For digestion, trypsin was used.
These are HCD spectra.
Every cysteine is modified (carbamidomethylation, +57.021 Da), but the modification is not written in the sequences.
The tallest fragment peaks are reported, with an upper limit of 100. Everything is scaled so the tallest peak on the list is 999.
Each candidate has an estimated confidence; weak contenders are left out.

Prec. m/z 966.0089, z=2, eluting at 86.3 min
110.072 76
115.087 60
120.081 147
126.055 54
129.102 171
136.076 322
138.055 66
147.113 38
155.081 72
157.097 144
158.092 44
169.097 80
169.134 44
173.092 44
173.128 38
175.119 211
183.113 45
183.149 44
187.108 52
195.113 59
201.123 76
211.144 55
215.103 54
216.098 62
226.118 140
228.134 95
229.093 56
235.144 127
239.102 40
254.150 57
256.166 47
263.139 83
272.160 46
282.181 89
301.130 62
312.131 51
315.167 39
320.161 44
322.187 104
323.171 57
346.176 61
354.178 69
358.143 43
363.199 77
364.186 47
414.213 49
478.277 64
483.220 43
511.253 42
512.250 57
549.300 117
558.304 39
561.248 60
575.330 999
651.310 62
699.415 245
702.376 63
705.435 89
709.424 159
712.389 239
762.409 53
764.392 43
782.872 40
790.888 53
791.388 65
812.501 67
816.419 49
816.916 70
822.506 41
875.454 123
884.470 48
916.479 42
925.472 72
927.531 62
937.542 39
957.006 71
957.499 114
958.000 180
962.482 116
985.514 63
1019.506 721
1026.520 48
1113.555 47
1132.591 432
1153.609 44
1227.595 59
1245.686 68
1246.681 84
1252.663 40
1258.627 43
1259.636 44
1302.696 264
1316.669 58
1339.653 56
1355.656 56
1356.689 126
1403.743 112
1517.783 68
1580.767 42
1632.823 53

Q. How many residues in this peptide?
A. Its length is 18 residues.

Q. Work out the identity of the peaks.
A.
| m/z | ion |
|---|---|
| 175.119 | y1+ +R |
| 322.187 | y2+ +F |
| 478.277 | y4+ +GV |
| 575.330 | y5+ +P |
| 712.389 | y6+ +H |
| 875.454 | y7+ +Y |
| 962.482 | y8+ +S |
| 1019.506 | y9+ +G |
| 1132.591 | y10+ +L |
| 1302.696 | y12+ +GL |
| 1403.743 | y13+ +T |
| 702.376 | y13++ |
| 1517.783 | y14+ +N |
| 816.419 | y15++ +N |
| 916.479 | y17++ +SI |
| 187.108 | b2+ +VS |
| 1356.689 | b13+ |
| 158.092 | y1-NH3+ |
| 558.304 | y5-NH3+ |
| 169.097 | b2-H2O+ |
| 282.181 | b3-H2O+ |
| 511.253 | b5-NH3+ |
| 1339.653 | b13-NH3+ |
| 957.006 | prec-H2O++ |
| 957.499 | prec-NH3++ |
| 129.102 | int GV-CO |
| 155.081 | int PG |
| 157.097 | int GV |
| 173.128 | int SI-CO |
| 183.113 | int SI-H2O |
| 201.123 | int SI |
| 216.098 | int NT |
| 228.134 | int IN |
| 229.093 | int NN |
| 254.150 | int PGV |
| 272.160 | int TGL |
| 301.130 | int YH |
| 315.167 | int SIN |
| 110.072 | immonium H |
| 120.081 | immonium F |
| 136.076 | immonium Y |
| 816.916 | y15++ isotope |
| 958.000 | prec-NH3++ isotope |

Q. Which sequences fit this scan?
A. VSINNTGLLGSYHPGVFR
Confidence in the match: 99%
Next best: n/a